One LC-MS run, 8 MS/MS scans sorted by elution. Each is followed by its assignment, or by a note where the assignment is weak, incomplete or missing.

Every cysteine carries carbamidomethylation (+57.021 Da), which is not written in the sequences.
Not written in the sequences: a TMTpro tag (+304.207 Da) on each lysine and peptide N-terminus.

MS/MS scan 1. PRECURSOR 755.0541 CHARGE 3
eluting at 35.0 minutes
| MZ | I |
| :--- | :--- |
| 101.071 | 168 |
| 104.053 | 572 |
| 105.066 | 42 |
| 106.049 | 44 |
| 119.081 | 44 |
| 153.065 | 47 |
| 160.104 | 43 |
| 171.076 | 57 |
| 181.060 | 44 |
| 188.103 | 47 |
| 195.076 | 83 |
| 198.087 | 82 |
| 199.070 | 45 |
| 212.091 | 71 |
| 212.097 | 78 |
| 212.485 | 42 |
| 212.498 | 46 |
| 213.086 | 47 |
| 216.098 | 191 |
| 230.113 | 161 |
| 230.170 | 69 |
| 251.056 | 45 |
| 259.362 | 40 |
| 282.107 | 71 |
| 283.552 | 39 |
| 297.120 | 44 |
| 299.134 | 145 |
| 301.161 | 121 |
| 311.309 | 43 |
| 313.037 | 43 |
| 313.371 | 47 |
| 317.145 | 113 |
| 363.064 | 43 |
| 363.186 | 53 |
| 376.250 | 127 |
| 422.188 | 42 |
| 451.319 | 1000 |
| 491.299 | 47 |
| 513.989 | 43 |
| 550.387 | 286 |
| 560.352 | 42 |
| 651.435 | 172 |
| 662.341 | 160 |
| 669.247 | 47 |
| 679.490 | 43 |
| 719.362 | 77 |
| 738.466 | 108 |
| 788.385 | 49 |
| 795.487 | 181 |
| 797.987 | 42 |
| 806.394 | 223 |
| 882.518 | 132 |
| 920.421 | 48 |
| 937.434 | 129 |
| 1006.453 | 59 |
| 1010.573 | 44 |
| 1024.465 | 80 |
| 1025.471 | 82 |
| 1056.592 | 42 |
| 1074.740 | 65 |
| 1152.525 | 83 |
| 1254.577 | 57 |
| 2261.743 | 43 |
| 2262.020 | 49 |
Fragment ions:
- y1, 451.319
- immonium M, 104.053
- y2, 550.387
- b6, 806.394
- internal SQ, 216.098
- y5, 795.487
- y3, 651.435
- immonium Q, 101.071
- internal QT, 230.113
- b4, 662.341
- internal SQT-H2O, 299.134
- y6, 882.518
- b7, 937.434
- b1, 376.250
- internal SQT, 317.145
- y4, 738.466
- b9, 1152.525
- b8 isotope, 1025.471
- internal SQ-H2O, 198.087
- b8, 1024.465
- b5, 719.362
- b8-H2O, 1006.453
- b6-H2O, 788.385
- internal SQ-CO, 188.103
- y7, 1010.573
Rank 1: ANGDGSMSQTQSGSTVK, probability 99%
Monoisotopic mass: 2262.1407 Da; Explained intensity: 69%; Measured neutral mass: 2262.140 Da

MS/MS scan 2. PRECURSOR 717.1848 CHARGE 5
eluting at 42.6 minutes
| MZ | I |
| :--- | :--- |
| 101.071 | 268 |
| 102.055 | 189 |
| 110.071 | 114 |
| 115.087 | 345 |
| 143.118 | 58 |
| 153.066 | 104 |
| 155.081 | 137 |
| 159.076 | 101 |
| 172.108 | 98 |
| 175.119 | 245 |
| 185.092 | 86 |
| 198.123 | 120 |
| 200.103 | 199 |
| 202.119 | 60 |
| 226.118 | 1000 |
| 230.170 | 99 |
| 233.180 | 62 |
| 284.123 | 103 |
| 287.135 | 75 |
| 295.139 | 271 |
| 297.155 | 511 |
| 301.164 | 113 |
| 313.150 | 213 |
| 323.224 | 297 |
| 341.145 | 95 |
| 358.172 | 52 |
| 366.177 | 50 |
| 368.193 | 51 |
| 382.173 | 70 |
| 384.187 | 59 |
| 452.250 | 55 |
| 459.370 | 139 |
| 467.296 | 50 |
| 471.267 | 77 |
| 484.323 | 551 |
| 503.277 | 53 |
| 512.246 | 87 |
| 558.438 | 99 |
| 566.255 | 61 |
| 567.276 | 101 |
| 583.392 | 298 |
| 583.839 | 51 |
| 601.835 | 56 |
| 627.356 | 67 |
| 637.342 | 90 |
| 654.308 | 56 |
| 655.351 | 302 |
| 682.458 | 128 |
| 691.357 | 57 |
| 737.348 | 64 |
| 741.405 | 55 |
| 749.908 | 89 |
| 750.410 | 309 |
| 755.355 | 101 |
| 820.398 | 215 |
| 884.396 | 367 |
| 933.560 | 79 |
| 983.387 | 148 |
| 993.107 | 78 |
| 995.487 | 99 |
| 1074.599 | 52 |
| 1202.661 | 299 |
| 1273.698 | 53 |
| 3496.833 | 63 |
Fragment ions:
- internal APG, 226.118
- y4, 484.323
- internal QAP, 297.155
- b13++, 750.410
- y11, 1202.661
- y5, 583.392
- internal SPQ-H2O, 295.139
- immonium Q, 101.071
- y1, 175.119
- internal SPQ, 313.150
- immonium E, 102.055
- y6, 682.458
- immonium H, 110.071
- internal PGE, 284.123
- internal PGEG, 341.145
- y14++, 749.908
- internal PQSAQ, 512.246
- y8, 933.560
- internal QSA, 287.135
- internal PQAPGD, 566.255
- internal PQSA, 384.187
- y11++, 601.835
- b13-H2O++, 741.405
- y12, 1273.698
- internal SAQA, 358.172
- internal AQAP, 368.193
- y4-NH3, 467.296
Rank 1: RVASGPSPGEGISPQSAQAPQAPGDNHVVPVLR with an M+2 precursor, probability 85%
Monoisotopic mass: 3578.8878 Da; Explained intensity: 55%; Measured neutral mass: 3580.888 Da (M+2 peak)

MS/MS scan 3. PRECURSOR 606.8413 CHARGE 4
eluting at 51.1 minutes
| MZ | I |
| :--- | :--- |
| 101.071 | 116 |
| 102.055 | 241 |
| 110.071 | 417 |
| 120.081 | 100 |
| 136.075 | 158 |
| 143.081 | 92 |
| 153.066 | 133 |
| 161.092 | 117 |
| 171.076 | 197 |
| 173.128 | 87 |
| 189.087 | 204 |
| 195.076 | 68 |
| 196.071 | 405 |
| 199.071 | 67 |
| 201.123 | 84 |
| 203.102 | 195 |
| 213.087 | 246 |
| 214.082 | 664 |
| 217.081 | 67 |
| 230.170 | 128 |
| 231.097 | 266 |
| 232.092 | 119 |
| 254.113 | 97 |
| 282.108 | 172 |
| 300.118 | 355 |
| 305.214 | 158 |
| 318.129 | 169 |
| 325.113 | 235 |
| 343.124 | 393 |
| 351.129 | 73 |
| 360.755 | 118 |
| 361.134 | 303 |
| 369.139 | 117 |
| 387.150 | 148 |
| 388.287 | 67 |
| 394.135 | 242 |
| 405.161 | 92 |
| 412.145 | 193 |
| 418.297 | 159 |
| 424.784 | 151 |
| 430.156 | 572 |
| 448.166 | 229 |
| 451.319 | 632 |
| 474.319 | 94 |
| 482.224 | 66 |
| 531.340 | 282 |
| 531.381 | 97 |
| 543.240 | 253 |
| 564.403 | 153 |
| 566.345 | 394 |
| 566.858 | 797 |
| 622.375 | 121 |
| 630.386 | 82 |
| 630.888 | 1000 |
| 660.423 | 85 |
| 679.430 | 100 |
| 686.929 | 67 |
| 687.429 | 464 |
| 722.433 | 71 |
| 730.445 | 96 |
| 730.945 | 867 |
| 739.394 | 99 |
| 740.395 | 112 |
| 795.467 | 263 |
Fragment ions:
- y1, 451.319
- immonium H, 110.071
- y2, 566.345
- immonium E, 102.055
- b1, 418.297
- immonium Y, 136.075
- tag ion, 305.214
- immonium Q, 101.071
- y3, 679.430
- b2, 531.381
- b3, 660.423
Rank 1: LIEQYELREEHIDK with an M+1 precursor, probability 70%
Measured neutral mass: 2423.336 Da (M+1 peak)

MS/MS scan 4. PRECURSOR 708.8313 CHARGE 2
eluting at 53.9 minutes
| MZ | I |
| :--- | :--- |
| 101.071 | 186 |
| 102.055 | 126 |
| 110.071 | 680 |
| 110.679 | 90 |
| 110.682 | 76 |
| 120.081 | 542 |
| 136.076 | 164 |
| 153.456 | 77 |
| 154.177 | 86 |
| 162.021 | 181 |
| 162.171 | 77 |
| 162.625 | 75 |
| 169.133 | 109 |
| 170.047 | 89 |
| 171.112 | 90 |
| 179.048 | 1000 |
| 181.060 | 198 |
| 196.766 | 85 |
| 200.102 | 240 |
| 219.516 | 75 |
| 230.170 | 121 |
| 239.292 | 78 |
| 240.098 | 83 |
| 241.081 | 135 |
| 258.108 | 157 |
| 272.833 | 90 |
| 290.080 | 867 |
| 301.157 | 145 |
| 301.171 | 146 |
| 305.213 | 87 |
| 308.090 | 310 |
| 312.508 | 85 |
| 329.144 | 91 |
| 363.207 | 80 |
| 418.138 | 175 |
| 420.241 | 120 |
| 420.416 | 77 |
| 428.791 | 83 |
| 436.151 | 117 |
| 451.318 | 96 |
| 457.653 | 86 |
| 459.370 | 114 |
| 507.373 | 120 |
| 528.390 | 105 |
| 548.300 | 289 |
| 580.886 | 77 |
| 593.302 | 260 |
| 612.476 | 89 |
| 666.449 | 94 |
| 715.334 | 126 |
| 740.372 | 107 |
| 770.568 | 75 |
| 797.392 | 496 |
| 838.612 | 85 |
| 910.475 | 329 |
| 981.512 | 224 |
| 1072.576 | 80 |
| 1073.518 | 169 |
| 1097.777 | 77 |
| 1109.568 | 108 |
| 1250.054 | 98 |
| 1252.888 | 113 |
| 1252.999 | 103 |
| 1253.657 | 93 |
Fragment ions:
- y1, 179.048
- y2-H2O, 290.080
- immonium F, 120.081
- b4, 797.392
- b5, 910.475
- y2, 308.090
- b2, 593.302
- internal AQ, 200.102
- b6, 981.512
- immonium Q, 101.071
- y3-H2O, 418.138
- internal QE, 258.108
- immonium E, 102.055
- y3, 436.151
- b7, 1109.568
- b3, 740.372
- internal AQE, 329.144
- internal GL, 171.112
- tag ion, 305.213
- internal QE-H2O, 240.098
Rank 1: CQFGLAQEC, probability 99%
Monoisotopic mass: 1415.6498 Da; Explained intensity: 51%; Measured neutral mass: 1415.648 Da

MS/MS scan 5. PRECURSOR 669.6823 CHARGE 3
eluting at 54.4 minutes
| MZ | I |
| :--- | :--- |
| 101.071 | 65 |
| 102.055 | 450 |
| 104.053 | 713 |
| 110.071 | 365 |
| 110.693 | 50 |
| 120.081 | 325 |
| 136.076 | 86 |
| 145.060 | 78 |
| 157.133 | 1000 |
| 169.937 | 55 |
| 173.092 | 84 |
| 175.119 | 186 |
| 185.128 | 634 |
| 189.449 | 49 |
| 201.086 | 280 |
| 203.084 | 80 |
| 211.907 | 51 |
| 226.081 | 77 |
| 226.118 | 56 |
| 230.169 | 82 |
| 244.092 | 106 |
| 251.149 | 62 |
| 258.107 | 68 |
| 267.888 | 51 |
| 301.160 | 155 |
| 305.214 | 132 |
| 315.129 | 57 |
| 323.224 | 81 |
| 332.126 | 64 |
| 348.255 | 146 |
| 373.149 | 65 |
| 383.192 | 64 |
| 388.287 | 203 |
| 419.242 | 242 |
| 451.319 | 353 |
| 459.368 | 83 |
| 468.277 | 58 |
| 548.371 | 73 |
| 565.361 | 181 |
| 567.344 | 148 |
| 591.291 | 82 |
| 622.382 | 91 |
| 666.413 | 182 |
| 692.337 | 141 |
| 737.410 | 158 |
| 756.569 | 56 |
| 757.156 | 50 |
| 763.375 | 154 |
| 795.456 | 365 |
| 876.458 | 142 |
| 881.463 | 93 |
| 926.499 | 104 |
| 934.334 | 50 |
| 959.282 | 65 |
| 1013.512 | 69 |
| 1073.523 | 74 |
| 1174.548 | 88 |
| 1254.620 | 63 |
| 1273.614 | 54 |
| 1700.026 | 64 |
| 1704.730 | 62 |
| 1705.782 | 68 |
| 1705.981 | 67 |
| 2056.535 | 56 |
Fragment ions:
- immonium M, 104.053
- immonium E, 102.055
- b4, 795.456
- y1, 451.319
- b3, 666.413
- y2, 565.361
- y4, 737.410
- b2, 567.344
- tag ion, 305.214
- b5, 926.499
- y6, 881.463
- y3, 622.382
- immonium Y, 136.076
- internal AEG, 258.107
- internal EMA, 332.126
- b1, 468.277
Rank 1: YVVEMAEGSN[+0.9840]GNK, probability 90%
Monoisotopic mass: 2006.0276 Da; Explained intensity: 34%; Measured neutral mass: 2006.025 Da

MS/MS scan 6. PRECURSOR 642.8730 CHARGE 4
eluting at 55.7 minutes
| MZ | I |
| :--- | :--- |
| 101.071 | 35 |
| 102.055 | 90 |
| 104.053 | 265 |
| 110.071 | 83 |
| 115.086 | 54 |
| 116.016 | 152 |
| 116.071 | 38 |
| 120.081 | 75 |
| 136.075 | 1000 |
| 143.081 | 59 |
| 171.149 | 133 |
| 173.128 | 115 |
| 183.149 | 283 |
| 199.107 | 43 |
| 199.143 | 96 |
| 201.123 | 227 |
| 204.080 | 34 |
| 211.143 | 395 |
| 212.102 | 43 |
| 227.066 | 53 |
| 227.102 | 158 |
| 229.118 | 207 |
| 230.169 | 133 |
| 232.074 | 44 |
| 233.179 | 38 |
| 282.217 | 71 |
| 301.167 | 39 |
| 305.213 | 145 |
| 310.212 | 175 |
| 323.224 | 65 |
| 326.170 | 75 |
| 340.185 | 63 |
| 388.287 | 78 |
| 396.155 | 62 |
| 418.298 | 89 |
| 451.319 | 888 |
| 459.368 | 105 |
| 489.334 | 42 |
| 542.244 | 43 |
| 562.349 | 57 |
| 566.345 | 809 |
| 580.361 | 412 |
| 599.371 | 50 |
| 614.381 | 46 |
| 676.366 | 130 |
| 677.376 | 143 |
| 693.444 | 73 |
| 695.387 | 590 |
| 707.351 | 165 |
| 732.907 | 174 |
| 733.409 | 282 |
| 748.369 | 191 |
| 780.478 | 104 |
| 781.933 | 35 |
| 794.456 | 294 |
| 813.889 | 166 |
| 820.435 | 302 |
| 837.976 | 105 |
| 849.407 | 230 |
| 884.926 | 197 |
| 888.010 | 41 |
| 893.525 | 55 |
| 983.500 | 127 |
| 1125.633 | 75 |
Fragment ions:
- y1, 451.319
- y2, 566.345
- y3, 695.387
- y4, 794.456
- b10++ isotope, 733.409
- internal PLV, 310.212
- b10++, 732.907
- tag ion, 305.213
- y3-H2O, 677.376
- b9++, 676.366
- b12++, 837.976
- immonium E, 102.055
- immonium H, 110.071
- internal EVP, 326.170
- b7, 1125.633
- internal PEL, 340.185
- y5, 893.525
Rank 1: GHRIEEVPELPLVVEDK with an M+1 precursor, probability 99%
Monoisotopic mass: 2566.4616 Da; Explained intensity: 39%; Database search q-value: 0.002; Measured neutral mass: 2567.463 Da (M+1 peak)

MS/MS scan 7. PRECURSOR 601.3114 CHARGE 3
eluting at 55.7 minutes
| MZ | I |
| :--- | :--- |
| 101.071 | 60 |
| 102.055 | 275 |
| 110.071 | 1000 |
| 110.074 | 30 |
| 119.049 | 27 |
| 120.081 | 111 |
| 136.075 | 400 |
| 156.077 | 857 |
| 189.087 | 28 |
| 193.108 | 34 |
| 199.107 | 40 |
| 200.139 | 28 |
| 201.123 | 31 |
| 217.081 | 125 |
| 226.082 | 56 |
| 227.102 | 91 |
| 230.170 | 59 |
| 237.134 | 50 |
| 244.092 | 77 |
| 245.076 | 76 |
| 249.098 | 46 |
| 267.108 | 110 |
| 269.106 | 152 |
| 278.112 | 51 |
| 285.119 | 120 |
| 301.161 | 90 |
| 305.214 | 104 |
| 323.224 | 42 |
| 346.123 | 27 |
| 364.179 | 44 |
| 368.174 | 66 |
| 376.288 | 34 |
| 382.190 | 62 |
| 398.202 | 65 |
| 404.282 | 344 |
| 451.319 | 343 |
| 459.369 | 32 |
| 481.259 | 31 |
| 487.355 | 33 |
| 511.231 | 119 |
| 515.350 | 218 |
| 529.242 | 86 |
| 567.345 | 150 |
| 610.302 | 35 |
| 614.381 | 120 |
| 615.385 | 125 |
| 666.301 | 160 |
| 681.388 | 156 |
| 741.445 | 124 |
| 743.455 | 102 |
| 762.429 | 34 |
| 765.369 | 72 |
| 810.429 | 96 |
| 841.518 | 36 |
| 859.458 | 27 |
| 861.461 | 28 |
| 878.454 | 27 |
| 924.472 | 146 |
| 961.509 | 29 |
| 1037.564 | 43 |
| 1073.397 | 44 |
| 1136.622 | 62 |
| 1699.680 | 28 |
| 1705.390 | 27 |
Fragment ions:
- immonium H, 110.071
- y1, 156.077
- immonium Y, 136.075
- b1, 404.282
- immonium E, 102.055
- y5, 666.301
- b3, 681.388
- internal HM, 269.106
- b2, 567.345
- b5, 924.472
- y2, 285.119
- y4-H2O, 511.231
- y2-H2O, 267.108
- tag ion, 305.214
- b4, 810.429
- y4, 529.242
- internal NE, 244.092
- y6, 765.369
- internal VHM, 368.174
- y3, 398.202
- internal HMI, 382.190
- b7, 1136.622
- internal NE-H2O, 226.082
- internal YN, 278.112
- internal VH, 237.134
- b6, 1037.564
- a1, 376.288
- internal LVHM, 481.259
- y7, 878.454
Rank 1: VYNENLVHMIEH, probability 99%
Monoisotopic mass: 1800.9153 Da; Explained intensity: 68%; Measured neutral mass: 1800.912 Da

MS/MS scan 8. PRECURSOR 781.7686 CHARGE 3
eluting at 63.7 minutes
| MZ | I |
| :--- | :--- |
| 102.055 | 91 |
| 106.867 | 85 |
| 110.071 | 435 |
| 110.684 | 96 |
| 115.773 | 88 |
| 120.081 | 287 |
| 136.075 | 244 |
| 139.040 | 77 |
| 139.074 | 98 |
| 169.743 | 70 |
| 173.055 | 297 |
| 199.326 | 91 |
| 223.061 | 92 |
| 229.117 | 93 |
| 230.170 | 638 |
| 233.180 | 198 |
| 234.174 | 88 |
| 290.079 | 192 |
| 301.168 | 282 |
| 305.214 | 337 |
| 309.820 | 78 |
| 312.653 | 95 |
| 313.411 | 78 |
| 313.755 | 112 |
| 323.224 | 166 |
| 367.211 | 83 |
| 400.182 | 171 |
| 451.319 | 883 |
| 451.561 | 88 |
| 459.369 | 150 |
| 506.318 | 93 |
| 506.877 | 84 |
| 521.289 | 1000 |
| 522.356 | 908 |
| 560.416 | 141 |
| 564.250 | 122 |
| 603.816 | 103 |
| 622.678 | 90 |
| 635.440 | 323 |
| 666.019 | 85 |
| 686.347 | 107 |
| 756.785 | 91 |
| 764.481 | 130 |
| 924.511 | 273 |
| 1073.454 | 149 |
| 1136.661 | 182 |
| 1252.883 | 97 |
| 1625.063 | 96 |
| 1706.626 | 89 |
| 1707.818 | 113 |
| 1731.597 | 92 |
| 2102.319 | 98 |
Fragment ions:
- b2, 521.289
- y2, 522.356
- y1, 451.319
- tag ion, 305.214
- y3, 635.440
- y5, 924.511
- y7, 1136.661
- y4, 764.481
- b8++, 603.816
- immonium E, 102.055
Rank 1: TDTRAEIDLVCELAK with an M+1 precursor, probability 99%
Monoisotopic mass: 2341.2808 Da; Explained intensity: 41%; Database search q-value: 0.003; Measured neutral mass: 2342.284 Da (M+1 peak)

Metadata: This one is from Homo sapiens. Sample details: run type: fraction series; extract: whole proteome (no phospho-enrichment); tmt channels: vehicle (DMSO) or ALK inhibitor (AL1), monoculture or coculture with fibroblasts, 4 replicates each; fraction: 11. Protein digestion was performed with trypsin. Run on Q Exactive, fragmented with HCD.